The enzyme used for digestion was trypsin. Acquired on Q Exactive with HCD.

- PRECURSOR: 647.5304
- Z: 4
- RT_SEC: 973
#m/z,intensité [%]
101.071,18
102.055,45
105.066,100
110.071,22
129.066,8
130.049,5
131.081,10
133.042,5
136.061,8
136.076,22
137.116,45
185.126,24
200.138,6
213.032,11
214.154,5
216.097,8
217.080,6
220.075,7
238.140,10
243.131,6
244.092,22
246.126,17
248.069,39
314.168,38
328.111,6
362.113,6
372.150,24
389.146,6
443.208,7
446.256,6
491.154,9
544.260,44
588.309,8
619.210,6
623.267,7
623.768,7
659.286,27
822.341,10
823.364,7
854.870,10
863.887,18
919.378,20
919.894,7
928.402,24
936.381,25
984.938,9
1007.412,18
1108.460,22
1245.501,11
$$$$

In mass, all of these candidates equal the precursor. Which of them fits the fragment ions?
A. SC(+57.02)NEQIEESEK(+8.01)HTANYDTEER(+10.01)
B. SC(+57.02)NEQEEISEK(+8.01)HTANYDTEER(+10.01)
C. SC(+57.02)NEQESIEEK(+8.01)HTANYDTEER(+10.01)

Select A (SC(+57.02)NEQIEESEK(+8.01)HTANYDTEER(+10.01)). Matches (b and y ions) = 17 for A, 15 for B and 15 for C.

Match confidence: 99%
Ions assigned: 101.07 Q immonium | 102.06 E immonium | 110.07 H immonium | 133.04 C(cam) immonium | 136.08 Y immonium | 185.13 y1 | 216.10 int NE-CO | 217.08 int ES | 220.08 a2 | 243.13 int IE | 244.09 int NE | 248.07 b2 | 314.17 y2 | 362.11 b3 | 372.15 int NEQ | 443.21 y3 | 446.26 int K(+8.01)HTA | 491.15 b4 | 544.26 y4 | 619.21 b5 | 623.27 y10²⁺ | 623.77 y10²⁺ iso1 | 659.29 y5 | 822.34 y6 | 854.87 y14-H2O²⁺ | 863.89 y14²⁺ | 919.38 y7-NH3 | 919.89 y15-NH3²⁺ | 928.40 y15²⁺ | 936.38 y7 | 984.94 y16²⁺ | 1007.41 y8 | 1108.46 y9